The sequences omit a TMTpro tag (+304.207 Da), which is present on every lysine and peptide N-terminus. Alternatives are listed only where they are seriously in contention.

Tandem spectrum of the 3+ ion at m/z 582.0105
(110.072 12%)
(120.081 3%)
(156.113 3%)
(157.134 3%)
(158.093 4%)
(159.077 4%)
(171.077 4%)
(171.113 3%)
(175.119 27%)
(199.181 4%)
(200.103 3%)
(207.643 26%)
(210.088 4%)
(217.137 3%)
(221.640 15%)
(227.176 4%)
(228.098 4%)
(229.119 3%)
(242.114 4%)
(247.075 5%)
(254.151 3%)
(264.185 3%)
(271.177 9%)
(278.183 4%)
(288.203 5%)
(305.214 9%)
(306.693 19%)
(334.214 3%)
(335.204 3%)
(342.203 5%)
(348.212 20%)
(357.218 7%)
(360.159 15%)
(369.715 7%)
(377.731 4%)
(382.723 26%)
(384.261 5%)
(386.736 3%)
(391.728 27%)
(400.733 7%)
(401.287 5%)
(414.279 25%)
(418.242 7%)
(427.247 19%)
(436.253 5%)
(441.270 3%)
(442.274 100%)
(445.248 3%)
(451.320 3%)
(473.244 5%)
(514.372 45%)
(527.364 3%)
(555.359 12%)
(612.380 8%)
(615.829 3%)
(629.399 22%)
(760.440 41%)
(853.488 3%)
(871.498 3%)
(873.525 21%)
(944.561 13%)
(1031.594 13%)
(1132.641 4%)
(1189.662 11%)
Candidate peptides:
* HIGTSAIMDLLLR, probability 50%
* HIGTSALMDLLLR, probability 50%
Fragment matches, taking the likeliest candidate: 110.07 -> imm H, 158.09 -> y1-NH3+, 159.08 -> int GT, 171.11 -> int IG, 175.12 -> y1+, 199.18 -> int LL-CO, 221.64 -> b1++, 227.18 -> int LL, 229.12 -> int DL, 247.08 -> int MD, 271.18 -> y2-NH3+, 278.18 -> b2++, 288.20 -> y2+, 305.21 -> whole tag, 306.69 -> b3++, 342.20 -> int DLL, 348.21 -> b4-H2O++, 357.22 -> b4++, 360.16 -> int IMD, 384.26 -> y3-NH3+, 391.73 -> b5-H2O++, 400.73 -> b5++, 401.29 -> y3+, 414.28 -> a1+, 427.25 -> b6-H2O++, 436.25 -> b6++, 442.27 -> b1+, 473.24 -> int IMDL, 514.37 -> y4+, 527.36 -> a2+, 555.36 -> b2+, 612.38 -> b3+, 615.83 -> b9++, 629.40 -> y5+, 760.44 -> y6+, 853.49 -> b6-H2O+, 871.50 -> b6+, 873.53 -> y7+, 944.56 -> y8+, 1031.59 -> y9+, 1132.64 -> y10+, 1189.66 -> y11+

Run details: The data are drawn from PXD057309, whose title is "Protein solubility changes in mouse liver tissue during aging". Organism: Mus musculus. Sample conditions: run type: fraction series; material: liver; fraction: 15. Proteolysis: trypsin. The instrument was Orbitrap Exploris 480, and the fragmentation method was HCD.